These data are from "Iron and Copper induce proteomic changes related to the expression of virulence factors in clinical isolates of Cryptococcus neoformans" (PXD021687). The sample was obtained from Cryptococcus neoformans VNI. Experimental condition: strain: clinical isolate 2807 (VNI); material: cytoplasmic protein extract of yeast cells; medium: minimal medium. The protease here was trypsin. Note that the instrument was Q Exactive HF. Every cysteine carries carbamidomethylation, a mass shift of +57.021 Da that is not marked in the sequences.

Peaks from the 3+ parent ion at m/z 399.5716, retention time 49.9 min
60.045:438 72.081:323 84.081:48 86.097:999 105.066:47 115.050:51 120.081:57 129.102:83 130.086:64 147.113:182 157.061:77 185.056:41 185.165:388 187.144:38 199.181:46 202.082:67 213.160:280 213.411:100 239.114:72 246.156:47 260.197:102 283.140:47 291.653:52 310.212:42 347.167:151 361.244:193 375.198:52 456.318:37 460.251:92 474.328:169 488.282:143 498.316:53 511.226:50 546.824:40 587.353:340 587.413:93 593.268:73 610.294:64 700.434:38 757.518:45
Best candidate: SNTHAVLLTLK [0.99]
PTMs: none
Mass error: +0.4 ppm
Backbone bonds with an ion: 8 of 10
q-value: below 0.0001
Species: Cryptococcus neoformans
Fragment annotation: {"y1": 147.113, "y2": 260.197, "y3": 361.244, "y4": 474.328, "y5": 587.413, "y7": 757.518, "y9²⁺": 498.316, "b2": 202.082, "b5": 511.226, "b6": 610.294, "y1-H2O": 129.102, "y1-NH3": 130.086, "y4-H2O": 456.318, "y10-NH3²⁺": 546.824, "b2-NH3": 185.056, "b6-NH3": 593.268, "b9-H2O²⁺": 460.251, "a1": 60.045, "VL-CO internal": 185.165, "VL internal": 213.160, "TH internal": 239.114, "Imm-V": 72.081, "Imm-K-NH3": 84.081, "Imm-L/I": 86.097}